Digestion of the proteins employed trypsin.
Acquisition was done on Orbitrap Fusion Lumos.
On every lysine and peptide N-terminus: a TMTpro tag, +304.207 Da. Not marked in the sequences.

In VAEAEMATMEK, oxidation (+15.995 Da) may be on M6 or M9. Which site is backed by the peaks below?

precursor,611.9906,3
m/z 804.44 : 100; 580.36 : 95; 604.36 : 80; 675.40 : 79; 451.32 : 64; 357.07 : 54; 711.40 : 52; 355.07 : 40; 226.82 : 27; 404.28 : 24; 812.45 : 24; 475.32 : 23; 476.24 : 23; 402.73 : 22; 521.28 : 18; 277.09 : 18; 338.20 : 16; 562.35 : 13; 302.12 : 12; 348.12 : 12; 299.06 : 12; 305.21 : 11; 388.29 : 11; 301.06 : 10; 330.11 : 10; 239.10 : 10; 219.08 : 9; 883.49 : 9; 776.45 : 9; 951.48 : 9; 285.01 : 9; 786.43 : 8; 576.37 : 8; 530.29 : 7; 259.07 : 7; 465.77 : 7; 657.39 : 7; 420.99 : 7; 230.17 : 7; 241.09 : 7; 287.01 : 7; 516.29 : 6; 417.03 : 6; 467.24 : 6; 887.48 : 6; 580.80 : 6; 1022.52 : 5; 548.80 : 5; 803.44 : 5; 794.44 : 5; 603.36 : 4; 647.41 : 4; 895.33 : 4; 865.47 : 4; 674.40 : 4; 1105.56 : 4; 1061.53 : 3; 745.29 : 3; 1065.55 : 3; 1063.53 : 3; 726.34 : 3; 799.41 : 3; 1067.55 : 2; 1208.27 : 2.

M6 is the modified position, so the peptide reads VAEAEM(+15.99)ATMEK. Supporting ion data: y3 at 711.40, y4 at 812.45 and y5 at 883.49. Fit: M6, not M9.

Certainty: 99%
Interpreted peaks:
internal M(+15.99)A: 219.08
internal EM(+15.99)-H2O: 259.07
internal EM(+15.99): 277.09
whole tag: 305.21
internal AEM(+15.99)-H2O: 330.11
internal AEM(+15.99): 348.12
b1: 404.28
y1: 451.32
b2: 475.32
y2-H2O: 562.35
a3: 576.37
y2: 580.36
b3: 604.36
a4: 647.41
b4-H2O: 657.39
b4: 675.40
y3: 711.40
a5: 776.45
b5-H2O: 786.43
y4-H2O: 794.44
b5: 804.44
y4: 812.45
y5-H2O: 865.47
y5: 883.49
b6-CH4SO: 887.48
b6: 951.48
b7: 1022.52
b8-H2O: 1105.56